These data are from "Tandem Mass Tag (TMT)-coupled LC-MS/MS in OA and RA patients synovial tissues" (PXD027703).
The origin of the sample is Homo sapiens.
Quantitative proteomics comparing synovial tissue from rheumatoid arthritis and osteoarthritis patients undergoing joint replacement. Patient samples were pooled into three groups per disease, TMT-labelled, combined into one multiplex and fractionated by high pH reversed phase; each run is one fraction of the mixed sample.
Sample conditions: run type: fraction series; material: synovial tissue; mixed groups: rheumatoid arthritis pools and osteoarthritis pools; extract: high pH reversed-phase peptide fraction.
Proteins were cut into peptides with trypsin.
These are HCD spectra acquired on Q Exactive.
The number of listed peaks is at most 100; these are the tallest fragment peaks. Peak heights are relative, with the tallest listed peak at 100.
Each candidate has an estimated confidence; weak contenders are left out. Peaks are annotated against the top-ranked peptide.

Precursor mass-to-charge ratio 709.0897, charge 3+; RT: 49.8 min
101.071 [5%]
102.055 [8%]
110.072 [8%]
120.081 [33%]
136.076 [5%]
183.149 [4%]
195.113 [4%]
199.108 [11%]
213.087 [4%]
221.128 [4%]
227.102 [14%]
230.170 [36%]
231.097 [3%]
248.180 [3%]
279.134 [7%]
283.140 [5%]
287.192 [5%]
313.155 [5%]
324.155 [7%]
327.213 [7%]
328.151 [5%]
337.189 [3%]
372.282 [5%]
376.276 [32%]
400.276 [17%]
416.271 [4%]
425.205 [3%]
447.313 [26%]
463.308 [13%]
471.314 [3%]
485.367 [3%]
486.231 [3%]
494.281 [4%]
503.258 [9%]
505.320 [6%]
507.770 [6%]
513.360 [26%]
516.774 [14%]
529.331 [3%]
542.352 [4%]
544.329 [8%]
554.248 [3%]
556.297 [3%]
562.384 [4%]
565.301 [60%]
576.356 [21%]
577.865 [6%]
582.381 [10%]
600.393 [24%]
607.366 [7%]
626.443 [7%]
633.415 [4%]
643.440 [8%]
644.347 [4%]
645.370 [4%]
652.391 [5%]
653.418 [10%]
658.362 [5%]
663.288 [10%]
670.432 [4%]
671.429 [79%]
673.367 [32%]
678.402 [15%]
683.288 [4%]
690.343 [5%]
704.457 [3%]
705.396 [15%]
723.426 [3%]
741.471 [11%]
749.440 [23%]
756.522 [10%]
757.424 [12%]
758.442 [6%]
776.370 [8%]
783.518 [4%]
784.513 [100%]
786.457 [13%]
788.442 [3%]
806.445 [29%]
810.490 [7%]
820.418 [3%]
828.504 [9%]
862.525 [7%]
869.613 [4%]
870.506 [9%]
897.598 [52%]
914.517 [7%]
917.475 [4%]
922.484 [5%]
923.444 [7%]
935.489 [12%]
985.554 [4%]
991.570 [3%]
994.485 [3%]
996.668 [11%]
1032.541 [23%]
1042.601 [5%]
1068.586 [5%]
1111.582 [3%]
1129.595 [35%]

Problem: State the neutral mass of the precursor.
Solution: In daltons, 2124.247, from (m/z − 1.00728) × 3.

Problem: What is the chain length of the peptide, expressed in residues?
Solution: It has 16 residues.

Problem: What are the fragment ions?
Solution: 376.276 = y1 +K(+229.16); 447.313 = y2 +A; 576.356 = y3 +E; 705.396 = y4 +E; 806.445 = y5 +T; 935.489 = y6 +E; 1032.541 = y7 +P; 516.774 = y7(2+); 1129.595 = y8 +P; 565.301 = y8(2+); 287.192 = b1 +(+229.16)-G; 400.276 = b2 +I; 513.360 = b3 +I; 600.393 = b4 +S; 671.429 = b5 +A; 784.513 = b6 +L; 897.598 = b7 +L; 996.668 = b8 +V; 788.442 = y5-H2O; 917.475 = y6-H2O; 507.770 = y7-H2O(2+); 1111.582 = y8-H2O; 556.297 = y8-H2O(2+); 582.381 = b4-H2O; 653.418 = b5-H2O; 372.282 = a2; 485.367 = a3; 756.522 = a6; 195.113 = internal PP; 199.108 = internal PE-CO; 213.087 = internal ET-H2O; 227.102 = internal PE; 231.097 = internal ET; 324.155 = internal PPE; 328.151 = internal PET; 425.205 = internal PPET; 554.248 = internal PPETE; 683.288 = internal PPETEE; 102.055 = imm. E; 230.170 = whole tag

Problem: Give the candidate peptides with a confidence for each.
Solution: {"(+229.16)-GIISALLVPPETEEAK(+229.16)": 0.99}

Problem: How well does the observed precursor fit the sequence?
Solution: Using the theoretical m/z of 709.0889, one obtains an error of +1.2 ppm.

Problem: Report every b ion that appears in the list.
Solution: b1, b2, b3, b4, b5, b6, b7 and b8.

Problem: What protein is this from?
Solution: Apolipoprotein B-100 (APOB, P04114), residues 159 to 174.